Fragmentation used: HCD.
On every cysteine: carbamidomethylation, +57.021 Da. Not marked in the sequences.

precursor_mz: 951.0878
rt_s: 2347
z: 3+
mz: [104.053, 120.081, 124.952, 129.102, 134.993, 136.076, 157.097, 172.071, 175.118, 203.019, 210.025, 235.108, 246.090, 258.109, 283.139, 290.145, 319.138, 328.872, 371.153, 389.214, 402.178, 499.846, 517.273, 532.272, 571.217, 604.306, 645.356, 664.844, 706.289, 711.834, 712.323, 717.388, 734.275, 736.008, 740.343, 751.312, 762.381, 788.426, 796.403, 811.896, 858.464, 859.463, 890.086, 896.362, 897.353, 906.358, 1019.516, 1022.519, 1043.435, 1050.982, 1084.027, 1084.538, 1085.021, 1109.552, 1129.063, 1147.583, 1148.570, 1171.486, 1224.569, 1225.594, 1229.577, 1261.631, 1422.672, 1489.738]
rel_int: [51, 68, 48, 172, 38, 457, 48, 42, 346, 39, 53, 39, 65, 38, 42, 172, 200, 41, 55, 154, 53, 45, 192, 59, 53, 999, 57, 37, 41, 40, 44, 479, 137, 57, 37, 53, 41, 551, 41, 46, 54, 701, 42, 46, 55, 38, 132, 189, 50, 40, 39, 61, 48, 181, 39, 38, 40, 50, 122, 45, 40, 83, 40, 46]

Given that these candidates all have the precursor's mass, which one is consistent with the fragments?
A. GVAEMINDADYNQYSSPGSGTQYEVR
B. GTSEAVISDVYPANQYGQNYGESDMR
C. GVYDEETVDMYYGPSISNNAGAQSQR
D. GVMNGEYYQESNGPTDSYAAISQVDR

D = GVMNGEYYQESNGPTDSYAAISQVDR.

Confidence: 0.99
Ion assignments: y5 at 604.306 | y8 at 859.463 | y7 at 788.426 | y6 at 717.388 | imm. Y at 136.076 | y1 at 175.118 | y4 at 517.273 | y9 at 1022.519 | y10 at 1109.552 | y2 at 290.145 | a2 at 129.102 | y3 at 389.214 | b7-NH3 at 734.275 | y11 at 1224.569 | int MN at 246.090 | int GPTD at 371.153 | b8-NH3 at 897.353 | b7 at 751.312 | b6-NH3 at 571.217 | b4 at 402.178 | imm. M at 104.053 | b10 at 1171.486 | b2 at 157.097 | b8-H2O at 896.362 | int NG at 172.071 | y13++ at 711.834 | y19++ at 1050.982 | y13 at 1422.672 | int YA at 235.108 | int QE at 258.109 | y14++ at 740.343